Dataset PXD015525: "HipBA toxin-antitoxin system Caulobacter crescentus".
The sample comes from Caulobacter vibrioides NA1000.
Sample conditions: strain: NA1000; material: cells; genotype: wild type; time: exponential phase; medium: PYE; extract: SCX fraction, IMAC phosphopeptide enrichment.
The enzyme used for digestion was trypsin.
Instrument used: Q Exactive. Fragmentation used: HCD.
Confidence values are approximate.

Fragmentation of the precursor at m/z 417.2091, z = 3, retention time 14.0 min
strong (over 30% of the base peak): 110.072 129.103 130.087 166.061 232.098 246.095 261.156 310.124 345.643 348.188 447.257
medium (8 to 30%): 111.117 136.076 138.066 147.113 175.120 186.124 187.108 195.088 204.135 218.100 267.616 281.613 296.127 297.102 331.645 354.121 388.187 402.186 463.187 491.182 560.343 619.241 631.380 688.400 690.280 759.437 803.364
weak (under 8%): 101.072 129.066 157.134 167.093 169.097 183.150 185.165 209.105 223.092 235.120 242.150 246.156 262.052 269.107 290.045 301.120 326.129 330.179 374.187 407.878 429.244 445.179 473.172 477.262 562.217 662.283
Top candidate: (+27.99)-HMGHAGAIVSGGK
Certainty: very likely, 85%
Mods: formylation on the N-terminus
Chemical formula: C52H84N18O16S
Share of listed intensity explained: 79%
Cleavages seen: 12 of 12
Protein: Succinate--CoA ligase [ADP-forming] subunit alpha (sucD, A0A0H3C3C4)
Position in protein: 248-260
Species: Caulobacter vibrioides
Measured neutral mass: 1248.605 Da
Ions assigned:
  101.07 internal AG-CO
  110.07 immonium H
  129.07 internal AG
  129.10 y1-H2O
  130.09 y1-NH3
  138.07 a1
  147.11 y1
  166.06 b1
  167.09 internal GH-CO
  186.12 y2-H2O
  187.11 y2-NH3
  195.09 internal GH
  204.14 y2
  209.11 internal HA
  242.15 internal GAI
  246.10 b4 2+
  261.16 y3
  269.11 a2
  281.61 b5 2+
  297.10 b2
  301.12 b6-H2O 2+
  310.12 b6 2+
  326.13 a3
  330.18 y4-H2O
  345.64 b7 2+
  348.19 y4
  354.12 b3
  402.19 b8 2+
  429.24 y5-H2O
  447.26 y5
  463.19 a4
  473.17 b4-H2O
  477.26 y11 2+
  491.18 b4
  560.34 y6
  562.22 b5
  619.24 b6
  631.38 y7
  662.28 a7
  688.40 y8
  690.28 b7
  759.44 y9
  803.36 b8